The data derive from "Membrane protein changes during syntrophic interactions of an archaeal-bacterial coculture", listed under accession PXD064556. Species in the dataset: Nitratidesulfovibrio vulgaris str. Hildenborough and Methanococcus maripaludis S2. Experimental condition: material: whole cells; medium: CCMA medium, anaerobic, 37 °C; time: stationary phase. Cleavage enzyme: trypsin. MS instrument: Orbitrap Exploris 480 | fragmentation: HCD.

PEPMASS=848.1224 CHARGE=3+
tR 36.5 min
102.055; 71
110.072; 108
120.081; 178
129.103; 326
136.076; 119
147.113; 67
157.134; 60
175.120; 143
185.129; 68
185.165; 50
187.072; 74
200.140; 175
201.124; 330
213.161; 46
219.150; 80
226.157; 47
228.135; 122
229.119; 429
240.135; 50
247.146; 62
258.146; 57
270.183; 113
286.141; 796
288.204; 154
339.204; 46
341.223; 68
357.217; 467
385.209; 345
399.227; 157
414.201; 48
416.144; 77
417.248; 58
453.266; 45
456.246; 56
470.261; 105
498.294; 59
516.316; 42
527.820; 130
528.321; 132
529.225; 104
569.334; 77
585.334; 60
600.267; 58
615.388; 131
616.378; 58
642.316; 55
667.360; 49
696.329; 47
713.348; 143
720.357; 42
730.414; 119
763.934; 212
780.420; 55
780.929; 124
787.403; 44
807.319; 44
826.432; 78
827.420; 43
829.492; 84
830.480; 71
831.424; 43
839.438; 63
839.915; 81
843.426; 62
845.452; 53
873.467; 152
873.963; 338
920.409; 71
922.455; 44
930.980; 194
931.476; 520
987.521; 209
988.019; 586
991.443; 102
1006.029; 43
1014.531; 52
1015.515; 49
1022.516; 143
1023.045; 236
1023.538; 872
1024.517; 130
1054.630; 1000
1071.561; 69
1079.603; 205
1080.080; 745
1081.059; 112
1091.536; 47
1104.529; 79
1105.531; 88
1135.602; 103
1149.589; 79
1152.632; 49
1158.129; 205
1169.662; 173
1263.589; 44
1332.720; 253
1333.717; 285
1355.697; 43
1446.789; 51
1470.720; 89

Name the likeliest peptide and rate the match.
VEGVIALDGENIYDPKVDVVELR, 99%

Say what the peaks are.
175.120 [y1+ +R], 288.204 [y2+ +L], 417.248 [y3+ +E], 516.316 [y4+ +V], 615.388 [y5+ +V], 730.414 [y6+ +D], 829.492 [y7+ +V], 1054.630 [y9+ +PK], 527.820 [y9++], 1169.662 [y10+ +D], 585.334 [y10++], 1332.720 [y11+ +Y], 780.420 [y13++ +NI], 873.467 [y15++ +GE], 930.980 [y16++ +D], 987.521 [y17++ +L], 1023.045 [y18++ +A], 229.119 [b2+ +VE], 286.141 [b3+ +G], 385.209 [b4+ +V], 498.294 [b5+ +I], 569.334 [b6+ +A], 1152.632 [y10-NH3+], 922.455 [y16-NH3++], 1014.531 [y18-NH3++], 1355.697 [b13-H2O+], 1470.720 [b14-H2O+], 201.124 [a2+], 258.146 [a3+], 357.217 [a4+], 270.183 [int(GVI)], 341.223 [int(GVIA)], 399.227 [int(EGVI)], 414.201 [int(GENI)], 416.144 [int(DGEN)], 102.055 [E immonium], 136.076 [Y immonium], 528.321 [y9++ isotope], 1333.717 [y11+ isotope]

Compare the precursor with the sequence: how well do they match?
From the calculated m/z, 848.1182, an error of +5.0 ppm follows.

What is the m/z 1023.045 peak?
Assignment for m/z 1023.045: y18++, i.e. the last 18 residues (ALDGENIYDPKVDVVELR), charge 2+.

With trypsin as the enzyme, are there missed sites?
Missed cleavages: 1; C-terminal to K16.